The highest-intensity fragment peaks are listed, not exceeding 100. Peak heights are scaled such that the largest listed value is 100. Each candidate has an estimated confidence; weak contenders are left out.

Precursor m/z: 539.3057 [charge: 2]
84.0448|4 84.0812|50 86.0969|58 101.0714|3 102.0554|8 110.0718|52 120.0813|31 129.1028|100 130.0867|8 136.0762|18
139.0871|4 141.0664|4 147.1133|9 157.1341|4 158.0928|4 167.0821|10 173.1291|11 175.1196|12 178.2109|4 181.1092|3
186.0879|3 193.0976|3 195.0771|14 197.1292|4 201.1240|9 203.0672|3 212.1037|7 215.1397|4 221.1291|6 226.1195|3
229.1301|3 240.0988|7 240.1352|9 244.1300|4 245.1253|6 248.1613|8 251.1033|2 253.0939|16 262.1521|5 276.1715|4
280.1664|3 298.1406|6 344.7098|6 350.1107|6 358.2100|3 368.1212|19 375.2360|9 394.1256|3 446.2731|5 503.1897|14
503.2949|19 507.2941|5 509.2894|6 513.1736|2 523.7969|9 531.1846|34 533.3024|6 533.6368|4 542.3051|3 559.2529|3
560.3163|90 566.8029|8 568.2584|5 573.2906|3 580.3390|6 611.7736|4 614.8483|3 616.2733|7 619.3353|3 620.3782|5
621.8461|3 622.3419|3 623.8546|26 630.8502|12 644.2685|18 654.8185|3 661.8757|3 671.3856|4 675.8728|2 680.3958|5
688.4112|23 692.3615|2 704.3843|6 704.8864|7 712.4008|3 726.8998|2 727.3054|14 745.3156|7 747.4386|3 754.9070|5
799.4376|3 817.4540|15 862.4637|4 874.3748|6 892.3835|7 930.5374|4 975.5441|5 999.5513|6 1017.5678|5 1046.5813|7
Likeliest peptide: [Acetyl]-ISFKNKGNK (prob. 99%)
Formula: C48H80N14O14; Calculated monoisotopic mass: 1076.5978 Da; Error: -0.9 ppm; Measured neutral mass: 1076.597 Da; Stretches of unproven order: I1-F3, K6-G7
Interpreted peaks:
m/z 84.0812: Imm-K-NH3
m/z 86.0969: Imm-L/I
m/z 120.0813: Imm-F
m/z 129.1028: y_1-H2O+
m/z 130.0867: y_1-NH3+
m/z 147.1133: y_1+
m/z 215.1397: a_2+
m/z 244.1300: y_2-NH3+
m/z 344.7098: y_6++
m/z 446.2731: y_4+
m/z 560.3163: y_5+
m/z 671.3856: y_6-NH3+
m/z 688.4112: y_6+
m/z 817.4540: b_7+

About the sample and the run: The sample was sourced from Borreliella burgdorferi. Experimental condition: run type: fraction series; strain: B31-5A4; extract: total proteome, high pH reversed-phase fractionation; fraction: fraction 3.